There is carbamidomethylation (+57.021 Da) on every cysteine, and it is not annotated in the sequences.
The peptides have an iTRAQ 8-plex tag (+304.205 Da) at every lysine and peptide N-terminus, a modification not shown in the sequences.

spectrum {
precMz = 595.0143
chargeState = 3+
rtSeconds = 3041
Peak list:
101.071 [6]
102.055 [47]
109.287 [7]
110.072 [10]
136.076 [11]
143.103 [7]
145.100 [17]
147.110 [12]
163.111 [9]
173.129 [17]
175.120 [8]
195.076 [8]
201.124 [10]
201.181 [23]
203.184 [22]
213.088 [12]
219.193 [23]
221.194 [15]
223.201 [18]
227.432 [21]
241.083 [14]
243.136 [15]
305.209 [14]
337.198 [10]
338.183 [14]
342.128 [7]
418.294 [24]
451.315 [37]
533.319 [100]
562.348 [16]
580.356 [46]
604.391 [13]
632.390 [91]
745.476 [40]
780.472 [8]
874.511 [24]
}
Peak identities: 451.315 y1 +K, 580.356 y2 +E, 780.472 y4 +TV, 418.294 b1 +L, 533.319 b2 +D, 632.390 b3 +V, 745.476 b4 +I, 874.511 b5 +E, 562.348 y2-H2O, 604.391 a3, 173.129 internal TV-CO, 201.124 internal TV, 102.055 imm. E, 305.209 tag ion
Match: LDVIEETVEK
Probability correct: 99%
Other possibilities: -
Mods: only the fixed ones
Molecular formula: C65[13C]14H135N17[15N]2O26
Monoisotopic mass: 1782.0236 Da
Precursor mass error: -1.4 ppm
Measured neutral mass: 1782.021 Da

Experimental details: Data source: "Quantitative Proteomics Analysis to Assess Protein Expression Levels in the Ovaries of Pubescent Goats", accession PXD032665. The sample under study is from Capra hircus. Sample details: strain: Anhui white goat; material: ovary; itraq mix: prepubertal and pubertal ovaries. The sample was digested using trypsin. Instrument = Q Exactive HF.